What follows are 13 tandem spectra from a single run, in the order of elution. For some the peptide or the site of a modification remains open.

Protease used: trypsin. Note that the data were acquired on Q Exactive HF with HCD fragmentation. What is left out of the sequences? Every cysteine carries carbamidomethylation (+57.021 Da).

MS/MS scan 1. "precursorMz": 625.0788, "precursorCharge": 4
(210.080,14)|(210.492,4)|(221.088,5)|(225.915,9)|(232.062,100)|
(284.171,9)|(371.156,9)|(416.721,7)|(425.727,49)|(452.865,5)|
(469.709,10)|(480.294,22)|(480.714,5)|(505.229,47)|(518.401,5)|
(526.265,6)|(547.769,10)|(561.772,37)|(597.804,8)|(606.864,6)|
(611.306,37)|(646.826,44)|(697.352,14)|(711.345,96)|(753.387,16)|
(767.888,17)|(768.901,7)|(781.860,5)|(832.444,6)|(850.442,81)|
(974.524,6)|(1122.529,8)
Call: ATAYHEAGHAIVAEILPGTDPVHK (0.90)
Formula: C112H173N31O34; Calculated mass: 2496.2761 Da; Precursor mass error: +4.0 ppm; Precursor neutral mass: 2496.286 Da
Identified fragments: 284.171 [y2], 480.294 [y4], 753.387 [y7], 850.442 [y8], 425.727 [y8^2+], 469.709 [b9^2+], 505.229 [b10^2+], 1122.529 [b11], 561.772 [b11^2+], 611.306 [b12^2+], 646.826 [b13^2+], 711.345 [b14^2+], 767.888 [b15^2+], 416.721 [y8-H2O^2+], 371.156 [internal-PGTD]

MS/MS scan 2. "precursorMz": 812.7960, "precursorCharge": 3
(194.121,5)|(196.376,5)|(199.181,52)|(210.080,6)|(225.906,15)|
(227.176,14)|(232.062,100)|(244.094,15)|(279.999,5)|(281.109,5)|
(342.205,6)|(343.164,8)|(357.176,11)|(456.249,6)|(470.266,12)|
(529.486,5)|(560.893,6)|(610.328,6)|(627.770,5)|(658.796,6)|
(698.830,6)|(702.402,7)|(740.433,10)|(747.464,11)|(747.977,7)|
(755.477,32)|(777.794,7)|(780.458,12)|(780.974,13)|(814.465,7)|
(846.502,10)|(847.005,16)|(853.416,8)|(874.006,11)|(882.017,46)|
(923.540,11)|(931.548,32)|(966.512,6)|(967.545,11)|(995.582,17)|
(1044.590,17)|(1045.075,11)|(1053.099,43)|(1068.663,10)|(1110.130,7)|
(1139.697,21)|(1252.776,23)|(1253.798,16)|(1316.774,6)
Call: unknown
Precursor neutral mass: 2435.366 Da

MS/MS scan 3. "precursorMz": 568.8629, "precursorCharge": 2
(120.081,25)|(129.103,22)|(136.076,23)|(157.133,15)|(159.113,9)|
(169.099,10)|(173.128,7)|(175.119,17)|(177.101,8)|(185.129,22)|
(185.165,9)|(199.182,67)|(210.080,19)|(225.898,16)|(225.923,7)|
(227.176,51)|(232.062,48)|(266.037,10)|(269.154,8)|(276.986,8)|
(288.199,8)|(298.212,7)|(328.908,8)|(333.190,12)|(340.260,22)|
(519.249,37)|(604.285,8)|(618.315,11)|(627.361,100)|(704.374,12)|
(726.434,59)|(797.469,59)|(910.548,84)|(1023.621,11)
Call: LILAVGANPIR (0.99)
Formula: C52H93N15O13; Calculated mass: 1135.7077 Da; Precursor mass error: +3.1 ppm; Precursor neutral mass: 1135.711 Da
Identified fragments: 175.119 [y1], 288.199 [y2], 627.361 [y6], 726.434 [y7], 797.469 [y8], 910.548 [y9], 1023.621 [y10], 227.176 [b2], 340.260 [b3], 199.182 [a2], 157.133 [internal-LA-CO], 185.129 [internal-LA], 298.212 [internal-ILA]

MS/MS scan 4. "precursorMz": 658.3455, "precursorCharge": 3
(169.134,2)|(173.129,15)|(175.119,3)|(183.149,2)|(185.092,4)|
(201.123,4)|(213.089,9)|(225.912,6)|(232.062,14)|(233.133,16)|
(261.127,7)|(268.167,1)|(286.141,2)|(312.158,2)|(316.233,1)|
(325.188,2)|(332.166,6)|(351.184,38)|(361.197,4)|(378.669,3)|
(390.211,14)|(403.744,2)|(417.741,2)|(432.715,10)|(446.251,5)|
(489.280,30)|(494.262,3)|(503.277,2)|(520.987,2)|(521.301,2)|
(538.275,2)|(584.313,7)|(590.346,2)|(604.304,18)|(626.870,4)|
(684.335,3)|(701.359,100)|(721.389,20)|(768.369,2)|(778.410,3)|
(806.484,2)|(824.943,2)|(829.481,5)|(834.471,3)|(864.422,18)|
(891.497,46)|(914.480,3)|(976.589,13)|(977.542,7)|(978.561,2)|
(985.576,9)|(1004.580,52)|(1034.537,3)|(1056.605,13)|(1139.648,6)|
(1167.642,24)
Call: unidentified
Precursor neutral mass: 1972.015 Da

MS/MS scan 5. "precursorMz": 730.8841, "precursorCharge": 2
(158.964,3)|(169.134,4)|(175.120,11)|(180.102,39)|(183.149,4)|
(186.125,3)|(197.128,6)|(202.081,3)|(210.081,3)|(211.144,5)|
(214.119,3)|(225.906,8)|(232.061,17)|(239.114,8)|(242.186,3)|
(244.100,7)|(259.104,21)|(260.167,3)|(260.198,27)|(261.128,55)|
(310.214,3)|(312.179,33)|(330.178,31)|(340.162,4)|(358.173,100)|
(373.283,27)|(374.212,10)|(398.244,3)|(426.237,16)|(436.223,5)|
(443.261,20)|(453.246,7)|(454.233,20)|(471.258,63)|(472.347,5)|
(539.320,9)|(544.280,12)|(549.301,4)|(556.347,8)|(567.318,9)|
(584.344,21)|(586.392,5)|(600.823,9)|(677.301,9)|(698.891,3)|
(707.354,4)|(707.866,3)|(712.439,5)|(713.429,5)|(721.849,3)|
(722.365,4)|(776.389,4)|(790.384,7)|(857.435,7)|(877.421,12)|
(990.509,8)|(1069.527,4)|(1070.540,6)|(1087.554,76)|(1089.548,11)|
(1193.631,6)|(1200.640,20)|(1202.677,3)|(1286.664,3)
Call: LM[+15.9949]LPLSLSYDHR (0.99)
Formula: C65H105N17O19S; Calculated mass: 1459.7493 Da; Precursor mass error: +2.9 ppm; Precursor neutral mass: 1459.754 Da
Identified fragments: 175.120 [y1], 312.179 [y2], 677.301 [y5], 790.384 [y6], 877.421 [y7], 990.509 [y8], 1087.554 [y9], 544.280 [y9^2+], 1200.640 [y10], 600.823 [y10^2+], 261.128 [b2], 374.212 [b3], 584.344 [b5], 197.128 [b2-CH4SO], 310.214 [b3-CH4SO], 722.365 [p-NH3^2+], 183.149 [internal-LP-CO], 211.144 [internal-LP]

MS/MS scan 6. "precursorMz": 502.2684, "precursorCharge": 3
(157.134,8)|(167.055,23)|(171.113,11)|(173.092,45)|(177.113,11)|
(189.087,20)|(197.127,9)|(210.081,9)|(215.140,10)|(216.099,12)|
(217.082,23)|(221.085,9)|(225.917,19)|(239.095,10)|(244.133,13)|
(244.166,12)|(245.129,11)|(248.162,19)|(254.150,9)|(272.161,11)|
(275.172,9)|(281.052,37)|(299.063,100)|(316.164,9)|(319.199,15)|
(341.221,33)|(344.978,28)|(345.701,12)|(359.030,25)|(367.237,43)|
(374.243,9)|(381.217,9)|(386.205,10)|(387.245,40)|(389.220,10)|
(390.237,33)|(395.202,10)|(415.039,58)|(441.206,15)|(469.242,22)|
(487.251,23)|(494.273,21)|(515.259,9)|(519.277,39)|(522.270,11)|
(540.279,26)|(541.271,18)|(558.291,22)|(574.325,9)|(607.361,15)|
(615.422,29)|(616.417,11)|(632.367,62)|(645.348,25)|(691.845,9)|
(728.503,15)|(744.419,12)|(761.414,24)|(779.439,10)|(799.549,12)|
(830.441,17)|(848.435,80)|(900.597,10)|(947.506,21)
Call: TAVNTAVSELEAATK (0.99)
Formula: C63H109N17O25; Calculated mass: 1503.7781 Da; Precursor mass error: +3.5 ppm; Precursor neutral mass: 1503.783 Da
Identified fragments: 248.162 [y2], 319.199 [y3], 390.237 [y4], 519.277 [y5], 632.367 [y6], 761.414 [y7], 848.435 [y8], 947.506 [y9], 173.092 [b2], 272.161 [b3], 386.205 [b4], 487.251 [b5], 558.291 [b6], 830.441 [y8-H2O], 254.150 [b3-H2O], 469.242 [b5-H2O], 540.279 [b6-H2O], 541.271 [b6-NH3], 244.166 [a3]
Probable second peptide in the scan: HGTVVLTALGGILKK, charge 3, m/z 502.98; its peaks: 395.202 [b4], 494.273 [b5], 607.361 [b6], 615.422 [y6], 728.503 [y7], 779.439 [b8]

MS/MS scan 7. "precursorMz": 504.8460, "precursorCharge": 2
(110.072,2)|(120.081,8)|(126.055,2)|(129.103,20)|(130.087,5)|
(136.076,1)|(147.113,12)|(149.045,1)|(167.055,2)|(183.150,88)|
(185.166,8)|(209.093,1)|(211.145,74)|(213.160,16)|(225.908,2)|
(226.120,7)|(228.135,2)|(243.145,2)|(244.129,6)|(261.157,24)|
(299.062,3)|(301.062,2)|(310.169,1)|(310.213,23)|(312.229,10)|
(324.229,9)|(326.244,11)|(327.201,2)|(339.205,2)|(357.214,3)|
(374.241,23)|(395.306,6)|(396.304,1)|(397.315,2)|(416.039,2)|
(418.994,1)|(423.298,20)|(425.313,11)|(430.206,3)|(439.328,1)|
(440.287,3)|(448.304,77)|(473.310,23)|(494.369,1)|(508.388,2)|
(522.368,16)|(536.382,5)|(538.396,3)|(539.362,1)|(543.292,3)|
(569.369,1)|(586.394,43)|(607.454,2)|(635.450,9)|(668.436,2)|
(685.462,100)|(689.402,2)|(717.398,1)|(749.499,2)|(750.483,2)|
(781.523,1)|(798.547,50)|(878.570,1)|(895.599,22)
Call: LPIVLVLNK (0.99)
Formula: C49H89N11O11; Calculated mass: 1007.6743 Da; Precursor mass error: +3.1 ppm; Precursor neutral mass: 1007.677 Da
Identified fragments: 147.113 [y1], 261.157 [y2], 374.241 [y3], 473.310 [y4], 586.394 [y5], 685.462 [y6], 798.547 [y7], 895.599 [y8], 448.304 [y8^2+], 211.145 [b2], 324.229 [b3], 423.298 [b4], 536.382 [b5], 635.450 [b6], 129.103 [y1-H2O], 130.087 [y1-NH3], 243.145 [y2-H2O], 244.129 [y2-NH3], 357.214 [y3-NH3], 569.369 [y5-NH3], 668.436 [y6-NH3], 781.523 [y7-NH3], 878.570 [y8-NH3], 183.150 [a2], 395.306 [a4], 508.388 [a5], 607.454 [a6], 185.166 [internal-IV-CO], 213.160 [internal-IV], 228.135 [internal-LN], 310.213 [internal-PIV], 312.229 [internal-VLV], 326.244 [internal-IVL], 327.201 [internal-VLN], 425.313 [internal-IVLV], 440.287 [internal-LVLN], 522.368 [internal-PIVLV]

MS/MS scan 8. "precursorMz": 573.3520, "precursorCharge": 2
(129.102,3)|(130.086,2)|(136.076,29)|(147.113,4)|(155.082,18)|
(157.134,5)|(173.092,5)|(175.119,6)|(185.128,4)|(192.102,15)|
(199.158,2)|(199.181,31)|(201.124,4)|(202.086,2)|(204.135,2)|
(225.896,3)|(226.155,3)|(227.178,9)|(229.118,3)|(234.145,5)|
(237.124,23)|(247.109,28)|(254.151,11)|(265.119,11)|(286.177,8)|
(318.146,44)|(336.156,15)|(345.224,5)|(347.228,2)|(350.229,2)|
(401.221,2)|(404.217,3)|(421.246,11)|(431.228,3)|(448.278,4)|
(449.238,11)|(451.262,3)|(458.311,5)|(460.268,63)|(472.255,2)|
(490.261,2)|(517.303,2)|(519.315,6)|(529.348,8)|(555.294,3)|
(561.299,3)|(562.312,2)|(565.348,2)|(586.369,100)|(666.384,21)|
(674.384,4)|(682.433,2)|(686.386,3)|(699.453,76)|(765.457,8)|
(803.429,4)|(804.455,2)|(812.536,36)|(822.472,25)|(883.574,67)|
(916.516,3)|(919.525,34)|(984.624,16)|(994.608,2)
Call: LLPGVFATLSK (0.99)
Formula: C55H92N12O14; Calculated mass: 1144.6856 Da; Precursor mass error: +3.4 ppm; Precursor neutral mass: 1144.689 Da
Identified fragments: 147.113 [y1], 234.145 [y2], 347.228 [y3], 448.278 [y4], 519.315 [y5], 666.384 [y6], 765.457 [y7], 822.472 [y8], 919.525 [y9], 460.268 [y9^2+], 227.178 [b2], 129.102 [y1-H2O], 130.086 [y1-NH3], 804.455 [y8-H2O], 451.262 [y9-H2O^2+], 199.181 [a2], 254.151 [internal-PGV], 286.177 [internal-ATL], 401.221 [internal-PGVF], 472.255 [internal-PGVFA]
Probable second peptide in the scan: YTALIGALGLR, charge 2, m/z 574.35; its peaks: 175.119 [y1], 265.119 [b2], 336.156 [b3], 345.224 [y3], 449.238 [b4], 458.311 [y4], 529.348 [y5], 586.369 [y6], 699.453 [y7], 812.536 [y8], 883.574 [y9], 984.624 [y10]

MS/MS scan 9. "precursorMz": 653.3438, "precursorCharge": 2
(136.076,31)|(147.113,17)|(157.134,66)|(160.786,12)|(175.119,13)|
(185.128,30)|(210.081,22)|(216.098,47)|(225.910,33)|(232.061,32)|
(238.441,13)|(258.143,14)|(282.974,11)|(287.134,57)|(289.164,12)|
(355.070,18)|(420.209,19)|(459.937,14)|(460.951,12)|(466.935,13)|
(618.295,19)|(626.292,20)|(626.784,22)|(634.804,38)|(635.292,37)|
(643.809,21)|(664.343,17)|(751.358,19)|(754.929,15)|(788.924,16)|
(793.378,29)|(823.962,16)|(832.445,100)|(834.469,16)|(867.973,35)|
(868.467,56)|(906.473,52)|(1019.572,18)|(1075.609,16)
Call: TNAIIEFIDNR (0.95)
Formula: C57H92N16O19; Calculated mass: 1304.6725 Da; Precursor mass error: +0.4 ppm; Precursor neutral mass: 1304.673 Da
Identified fragments: 175.119 [y1], 289.164 [y2], 664.343 [y5], 793.378 [y6], 906.473 [y7], 1019.572 [y8], 216.098 [b2], 287.134 [b3]

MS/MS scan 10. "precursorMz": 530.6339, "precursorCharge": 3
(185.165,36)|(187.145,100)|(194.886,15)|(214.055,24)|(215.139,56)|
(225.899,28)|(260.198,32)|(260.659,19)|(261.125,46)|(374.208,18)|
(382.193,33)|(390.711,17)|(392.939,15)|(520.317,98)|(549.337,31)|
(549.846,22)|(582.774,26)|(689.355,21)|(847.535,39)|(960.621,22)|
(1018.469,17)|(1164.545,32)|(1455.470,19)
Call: TMLM[+15.9949]HLTLLPYIK (0.55); TM[+15.9949]LMHLTLLPYIK (0.35)
Precursor neutral mass: 1588.880 Da
Identified fragments (top candidate): 260.198 [y2], 520.317 [y4], 260.659 [y4^2+], 847.535 [y7], 960.621 [y8], 549.337 [y9^2+], 374.208 [internal-LPY]

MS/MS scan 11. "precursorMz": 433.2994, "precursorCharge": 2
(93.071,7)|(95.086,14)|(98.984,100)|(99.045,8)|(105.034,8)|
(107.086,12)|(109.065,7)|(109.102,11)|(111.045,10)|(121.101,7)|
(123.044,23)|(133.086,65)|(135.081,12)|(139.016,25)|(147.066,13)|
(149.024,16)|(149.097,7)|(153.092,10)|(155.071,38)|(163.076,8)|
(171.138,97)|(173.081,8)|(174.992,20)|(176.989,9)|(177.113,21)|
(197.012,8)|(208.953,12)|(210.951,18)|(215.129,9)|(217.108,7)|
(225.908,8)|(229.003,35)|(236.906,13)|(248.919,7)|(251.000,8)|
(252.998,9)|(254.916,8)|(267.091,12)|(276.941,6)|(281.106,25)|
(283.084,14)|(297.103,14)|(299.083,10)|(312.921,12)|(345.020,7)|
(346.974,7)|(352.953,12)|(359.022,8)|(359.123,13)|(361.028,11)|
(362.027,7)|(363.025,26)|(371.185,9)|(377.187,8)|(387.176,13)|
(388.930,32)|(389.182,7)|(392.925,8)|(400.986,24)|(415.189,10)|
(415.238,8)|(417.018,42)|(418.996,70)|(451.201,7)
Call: not identified
Precursor neutral mass: 864.584 Da

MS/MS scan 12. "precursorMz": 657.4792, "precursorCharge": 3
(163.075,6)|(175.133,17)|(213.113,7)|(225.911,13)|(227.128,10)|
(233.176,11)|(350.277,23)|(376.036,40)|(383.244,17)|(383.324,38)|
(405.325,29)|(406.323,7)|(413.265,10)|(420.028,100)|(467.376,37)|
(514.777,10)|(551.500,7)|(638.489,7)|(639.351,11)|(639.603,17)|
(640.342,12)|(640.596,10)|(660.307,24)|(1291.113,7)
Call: none found
Precursor neutral mass: 1969.416 Da

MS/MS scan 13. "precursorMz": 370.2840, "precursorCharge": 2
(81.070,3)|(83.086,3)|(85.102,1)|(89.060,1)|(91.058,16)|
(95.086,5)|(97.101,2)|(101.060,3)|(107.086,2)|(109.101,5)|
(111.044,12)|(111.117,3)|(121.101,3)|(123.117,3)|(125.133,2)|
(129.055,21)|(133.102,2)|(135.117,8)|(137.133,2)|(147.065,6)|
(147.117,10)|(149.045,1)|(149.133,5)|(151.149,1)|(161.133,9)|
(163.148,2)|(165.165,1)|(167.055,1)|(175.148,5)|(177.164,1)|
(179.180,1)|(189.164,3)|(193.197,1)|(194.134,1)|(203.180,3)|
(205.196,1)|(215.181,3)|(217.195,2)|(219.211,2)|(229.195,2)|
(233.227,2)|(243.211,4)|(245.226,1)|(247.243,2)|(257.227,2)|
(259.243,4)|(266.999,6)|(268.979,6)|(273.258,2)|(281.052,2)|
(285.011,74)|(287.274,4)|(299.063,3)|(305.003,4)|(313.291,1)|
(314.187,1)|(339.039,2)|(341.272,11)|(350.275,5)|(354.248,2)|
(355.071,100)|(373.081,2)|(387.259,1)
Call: no peptide assigned
Precursor neutral mass: 738.553 Da